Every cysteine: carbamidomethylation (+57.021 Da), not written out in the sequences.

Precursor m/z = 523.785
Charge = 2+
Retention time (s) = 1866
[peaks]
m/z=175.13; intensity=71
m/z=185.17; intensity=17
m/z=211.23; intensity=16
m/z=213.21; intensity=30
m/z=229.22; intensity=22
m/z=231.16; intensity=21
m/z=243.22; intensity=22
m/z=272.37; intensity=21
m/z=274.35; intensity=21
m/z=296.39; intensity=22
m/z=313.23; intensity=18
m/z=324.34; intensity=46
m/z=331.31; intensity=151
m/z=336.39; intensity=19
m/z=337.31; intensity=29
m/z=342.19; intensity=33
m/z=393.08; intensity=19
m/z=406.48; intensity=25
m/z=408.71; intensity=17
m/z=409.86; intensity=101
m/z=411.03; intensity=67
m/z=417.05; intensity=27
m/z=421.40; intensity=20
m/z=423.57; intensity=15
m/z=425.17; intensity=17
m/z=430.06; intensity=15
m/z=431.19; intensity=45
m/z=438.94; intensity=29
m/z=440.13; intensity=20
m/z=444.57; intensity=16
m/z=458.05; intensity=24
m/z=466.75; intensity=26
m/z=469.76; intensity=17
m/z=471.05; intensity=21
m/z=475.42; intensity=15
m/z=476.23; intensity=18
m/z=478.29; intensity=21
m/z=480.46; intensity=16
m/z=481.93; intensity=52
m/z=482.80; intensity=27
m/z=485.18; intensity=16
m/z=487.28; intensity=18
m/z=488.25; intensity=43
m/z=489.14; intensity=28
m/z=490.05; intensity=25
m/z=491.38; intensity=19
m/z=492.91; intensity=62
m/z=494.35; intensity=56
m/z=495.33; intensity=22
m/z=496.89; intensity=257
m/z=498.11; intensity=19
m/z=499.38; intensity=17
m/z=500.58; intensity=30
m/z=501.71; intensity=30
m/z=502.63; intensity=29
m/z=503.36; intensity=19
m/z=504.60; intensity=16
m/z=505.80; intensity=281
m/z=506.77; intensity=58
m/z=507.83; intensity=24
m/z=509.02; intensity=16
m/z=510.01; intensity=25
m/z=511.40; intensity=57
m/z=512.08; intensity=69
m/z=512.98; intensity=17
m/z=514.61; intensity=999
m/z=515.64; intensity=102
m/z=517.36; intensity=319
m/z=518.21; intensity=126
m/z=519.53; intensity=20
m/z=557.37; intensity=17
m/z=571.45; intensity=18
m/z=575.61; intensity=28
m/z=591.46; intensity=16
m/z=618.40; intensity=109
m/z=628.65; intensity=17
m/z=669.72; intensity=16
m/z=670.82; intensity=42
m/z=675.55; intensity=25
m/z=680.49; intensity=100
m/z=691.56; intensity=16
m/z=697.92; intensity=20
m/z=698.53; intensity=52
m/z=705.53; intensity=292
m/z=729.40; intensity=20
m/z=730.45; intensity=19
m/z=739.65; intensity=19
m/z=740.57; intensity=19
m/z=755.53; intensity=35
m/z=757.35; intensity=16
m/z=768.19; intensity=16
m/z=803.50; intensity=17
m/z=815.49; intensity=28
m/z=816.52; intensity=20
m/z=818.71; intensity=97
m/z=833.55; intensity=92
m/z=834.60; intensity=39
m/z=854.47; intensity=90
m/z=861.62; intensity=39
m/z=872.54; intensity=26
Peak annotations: 514.61 = precursor-H2O^2; 517.36 = y4; 705.53 = y6; 331.31 = y3; 518.21 = y4 M+1; 618.40 = y5; 409.86 = y7^2; 818.71 = y7; 854.47 = b8-H2O; 175.13 = y1; 324.34 = b3-H2O; 755.53 = b7-H2O; 342.19 = b3; 872.54 = b8; 229.22 = b2; 274.35 = y2
Matches:
- EVISTWGVR - 0.99
Monoisotopic mass: 1045.5556 Da; Bonds covered: 7 of 8; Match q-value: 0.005; Stretches of unproven order: E1-V2

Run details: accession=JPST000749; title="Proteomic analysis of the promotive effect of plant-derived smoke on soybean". Conditions of this sample: organism: Glycine max (soybean). Proteins were proteolysed with trypsin. Acquisition was done on LTQ Orbitrap. Fragment tolerance: 0.5 m/z.